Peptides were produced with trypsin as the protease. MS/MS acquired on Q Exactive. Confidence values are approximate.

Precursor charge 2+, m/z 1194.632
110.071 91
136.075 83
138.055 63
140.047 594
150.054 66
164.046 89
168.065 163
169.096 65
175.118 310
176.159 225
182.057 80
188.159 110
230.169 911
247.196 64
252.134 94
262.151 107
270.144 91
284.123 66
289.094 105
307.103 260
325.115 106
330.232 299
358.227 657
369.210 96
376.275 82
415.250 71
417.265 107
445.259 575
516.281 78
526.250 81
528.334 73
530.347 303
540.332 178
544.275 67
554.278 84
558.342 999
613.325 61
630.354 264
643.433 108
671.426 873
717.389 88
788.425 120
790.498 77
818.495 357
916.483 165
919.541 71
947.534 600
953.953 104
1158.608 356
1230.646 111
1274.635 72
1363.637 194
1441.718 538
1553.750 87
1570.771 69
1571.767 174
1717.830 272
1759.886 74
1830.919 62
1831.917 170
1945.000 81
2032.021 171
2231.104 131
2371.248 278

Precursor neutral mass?
Result 2387.249 Da; calc: (m/z − 1.00728) × 2.

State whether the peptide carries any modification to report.
Yes, modified as follows: a TMT 6/10/11-plex tag on the N-terminus.

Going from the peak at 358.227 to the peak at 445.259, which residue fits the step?
The match is serine (S): gap 87.032, residue mass 87.032.

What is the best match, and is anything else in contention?
(tmt)-QSLIFEPADLEQASPATVSR
ID confidence: secure
Lower-ranked matches: none in contention

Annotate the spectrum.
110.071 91 none
136.075 83 none
138.055 63 none
140.047 594 none
150.054 66 none
164.046 89 none
168.065 163 none
169.096 65 int(PA)
175.118 310 y1+
176.159 225 none
182.057 80 none
188.159 110 none
230.169 911 intact tag
247.196 64 none
252.134 94 int(PAT-H2O)
262.151 107 y2+
270.144 91 int(PAT)
284.123 66 int(PAD)
289.094 105 none
307.103 260 none
325.115 106 none
330.232 299 a1+
358.227 657 b1+
369.210 96 int(PATV)
376.275 82 none
415.250 71 none
417.265 107 a2+
445.259 575 b2+
516.281 78 y5-NH3+
526.250 81 int(PADLE)
528.334 73 none
530.347 303 a3+
540.332 178 b3-H2O+
544.275 67 none
554.278 84 none
558.342 999 b3+
613.325 61 y6-NH3+
630.354 264 y6+
643.433 108 a4+
671.426 873 b4+
717.389 88 y7+
788.425 120 y8+
790.498 77 a5+
818.495 357 b5+
916.483 165 y9+
919.541 71 a6+
947.534 600 b6+
953.953 104 none
1158.608 356 y11+
1230.646 111 b9+
1274.635 72 none
1363.637 194 none
1441.718 538 y14+
1553.750 87 y15-NH3+
1570.771 69 y15+
1571.767 174 none
1717.830 272 y16+
1759.886 74 none
1830.919 62 y17+
1831.917 170 none
1945.000 81 none
2032.021 171 none
2231.104 131 none
2371.248 278 none